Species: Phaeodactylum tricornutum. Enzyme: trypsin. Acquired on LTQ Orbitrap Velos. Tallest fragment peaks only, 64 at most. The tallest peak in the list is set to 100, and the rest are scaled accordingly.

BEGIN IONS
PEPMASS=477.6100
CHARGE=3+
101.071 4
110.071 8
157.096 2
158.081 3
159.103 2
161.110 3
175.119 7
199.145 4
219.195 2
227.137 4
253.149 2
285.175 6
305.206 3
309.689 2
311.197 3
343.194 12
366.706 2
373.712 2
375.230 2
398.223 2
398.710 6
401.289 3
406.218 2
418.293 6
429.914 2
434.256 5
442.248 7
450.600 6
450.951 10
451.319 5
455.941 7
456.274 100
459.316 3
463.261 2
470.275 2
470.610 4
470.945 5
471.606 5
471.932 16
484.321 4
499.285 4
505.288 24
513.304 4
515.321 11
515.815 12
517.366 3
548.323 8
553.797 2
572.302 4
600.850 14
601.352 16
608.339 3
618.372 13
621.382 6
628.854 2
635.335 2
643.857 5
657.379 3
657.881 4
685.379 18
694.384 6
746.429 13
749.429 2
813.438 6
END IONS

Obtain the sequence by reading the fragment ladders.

The precursor ion at m/z 477.6100 carries charge 3+, so its neutral mass is 1429.808 Da.

With water plus a proton (19.018) as the starting point, the y ladder from the C-terminus reads:
y1 175.119: +156.101 = R
y3 401.289: +226.170 = possibly L/I + L/I
y4 548.323: +147.034 = M(+15.99)
y5 685.379: +137.056 = H
y6 813.438: +128.059 = Q
Difference between MH+ and the last y ion: 617.38 = a gap, left open

From the N-terminus, the b series, with one proton (1.007) as its origin:
b1 434.256: +433.249 = E with the terminal +304.21
b2 505.288: +71.032 = A
b3 618.372: +113.084 = L/I
b4 746.429: +128.057 = Q

So far the sequence reads (itraq8)-EALQHM(ox)<226.170>R, with masses in place of the unread parts. Mass does not tell L from I, so L stands for either.

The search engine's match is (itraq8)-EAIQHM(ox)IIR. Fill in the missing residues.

The gap of 226.170 is II, calculated 226.168.
The peptide's calculated mass is 1429.802 Da.

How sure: near certain
Peak assignments: Imm-Q = 101.07 | Imm-H = 110.07 | y1 = 175.12 | y5-64(2+) = 311.20 | y5(2+) = 343.19 | y6-17(2+) = 398.71 | y3 = 401.29 | b1 = 434.26 | b5(2+) = 442.25 | precursor-64(3+) = 456.27 | precursor-18(3+) = 471.61 | precursor-17(3+) = 471.93 | y4-64 = 484.32 | y8(2+) = 499.29 | b2 = 505.29 | y4 = 548.32 | b7(2+) = 572.30 | b3 = 618.37 | y5-64 = 621.38 | b8(2+) = 628.85 | y5 = 685.38 | b4 = 746.43 | y6 = 813.44